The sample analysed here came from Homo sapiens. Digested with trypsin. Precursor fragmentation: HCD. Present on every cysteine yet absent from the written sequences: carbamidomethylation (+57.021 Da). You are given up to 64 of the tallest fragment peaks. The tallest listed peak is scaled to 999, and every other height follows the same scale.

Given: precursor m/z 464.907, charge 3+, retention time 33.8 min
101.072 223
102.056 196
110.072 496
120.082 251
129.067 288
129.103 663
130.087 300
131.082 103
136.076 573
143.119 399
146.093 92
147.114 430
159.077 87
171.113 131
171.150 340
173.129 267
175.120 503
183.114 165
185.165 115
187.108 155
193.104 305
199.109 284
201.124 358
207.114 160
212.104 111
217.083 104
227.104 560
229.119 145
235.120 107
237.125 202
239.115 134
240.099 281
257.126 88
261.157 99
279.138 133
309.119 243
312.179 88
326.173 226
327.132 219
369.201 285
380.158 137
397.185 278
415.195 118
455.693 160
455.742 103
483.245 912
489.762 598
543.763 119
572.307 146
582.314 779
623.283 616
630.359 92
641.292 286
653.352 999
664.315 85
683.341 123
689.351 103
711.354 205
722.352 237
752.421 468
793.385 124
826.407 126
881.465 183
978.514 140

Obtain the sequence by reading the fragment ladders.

The precursor is at m/z 464.907, its charge is 3+, and its neutral mass is 1391.699 Da.

We read the y series from the C-terminus, starting from water plus a proton (19.018):
y1 175.120: +156.102 = R
y2 312.179: +137.059 = H
y3 369.201: +57.022 = G
y4 483.245: +114.044 = N
y5 582.314: +99.069 = V
y6 653.352: +71.038 = A
y7 752.421: +99.069 = V
y8 881.465: +129.044 = a mass that would fit E
y9 978.514: +97.049 = P
Gap from the last y ion to MH+: 414.19 = an unresolved gap

For the b series, read from the N-terminus and start from a proton (1.007):
b2 257.126: +256.119 = a mass that would fit Q + Q
b4 415.195: +158.069 = possibly A + S, or G + T
b6 641.292: +226.097 = possibly E + P

So far the sequence reads <gap 256.119><gap 158.069>P<gap 129.044>VAVNGHR, with masses in place of the unread parts.

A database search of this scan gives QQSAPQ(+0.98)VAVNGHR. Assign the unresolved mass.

- QQ: calculated 256.117, observed 256.119
- SA: calculated 158.069, observed 158.069
- Q(+0.98): calculated 129.043, observed 129.044
Its calculated mass is 1391.691 Da, and the precursor gives 1391.699.

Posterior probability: 0.99
Assigned peaks: 175.12: y(1); 312.18: y(2); 369.20: y(3); 483.25: y(4); 582.31: y(5); 653.35: y(6); 752.42: y(7); 881.47: y(8); 978.51: y(9); 489.76: y(9)++; 257.13: b(2); 415.20: b(4); 641.29: b(6); 239.12: b(2)-H2O; 240.10: b(2)-NH3; 327.13: b(3)-NH3; 397.19: b(4)-H2O; 623.28: b(6)-H2O; 722.35: b(7)-H2O; 793.39: b(8)-H2O; 101.07: a(1); 131.08: int(SA-CO); 143.12: int(VA-CO); 159.08: int(SA); 171.11: int(VA); 199.11: int(PQ(+0.98)-CO); 201.12: int(Q(+0.98)V-CO); 227.10: int(PQ(+0.98)); 229.12: int(Q(+0.98)V); 326.17: int(PQ(+0.98)V); 110.07: imm H